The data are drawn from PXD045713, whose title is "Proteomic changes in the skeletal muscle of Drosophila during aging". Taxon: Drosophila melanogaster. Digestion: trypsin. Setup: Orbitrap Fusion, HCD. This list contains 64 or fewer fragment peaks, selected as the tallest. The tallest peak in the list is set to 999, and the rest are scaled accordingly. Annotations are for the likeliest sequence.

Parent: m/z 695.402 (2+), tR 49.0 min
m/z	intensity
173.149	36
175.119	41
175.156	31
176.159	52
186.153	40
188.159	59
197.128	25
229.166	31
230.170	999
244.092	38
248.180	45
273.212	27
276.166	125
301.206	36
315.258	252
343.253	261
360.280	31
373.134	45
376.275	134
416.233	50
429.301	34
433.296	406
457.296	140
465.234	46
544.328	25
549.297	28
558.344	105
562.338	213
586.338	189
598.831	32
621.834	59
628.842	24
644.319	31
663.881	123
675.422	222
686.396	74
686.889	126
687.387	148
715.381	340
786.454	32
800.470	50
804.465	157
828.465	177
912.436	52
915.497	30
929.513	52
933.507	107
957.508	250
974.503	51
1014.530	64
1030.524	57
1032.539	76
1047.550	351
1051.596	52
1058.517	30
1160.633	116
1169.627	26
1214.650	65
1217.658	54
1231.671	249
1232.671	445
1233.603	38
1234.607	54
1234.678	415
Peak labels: 230.170 [whole tag], 244.092 [NE internal], 315.258 [a(1)], 343.253 [b(1)], 373.134 [NEE internal], 376.275 [y(1)], 429.301 [a(2)], 433.296 [y(2)], 457.296 [b(2)], 544.328 [y(3)-18], 558.344 [a(3)], 562.338 [y(3)], 586.338 [b(3)], 675.422 [y(4)], 686.396 [parent-18^2+], 686.889 [parent-17^2+], 687.387 [a(4)], 715.381 [b(4)], 786.454 [y(5)-18], 800.470 [a(5)], 804.465 [y(5)], 828.465 [b(5)], 915.497 [y(6)-18], 929.513 [a(6)], 933.507 [y(6)], 957.508 [b(6)], 1014.530 [b(7)], 1030.524 [y(7)-17], 1047.550 [y(7)]
First choice: (+229.16)-INEELEGK(+229.16) (99%)
Matched intensity: 65% | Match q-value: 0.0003 | Precursor neutral mass: 1388.789 Da | Order not shown by the fragments: none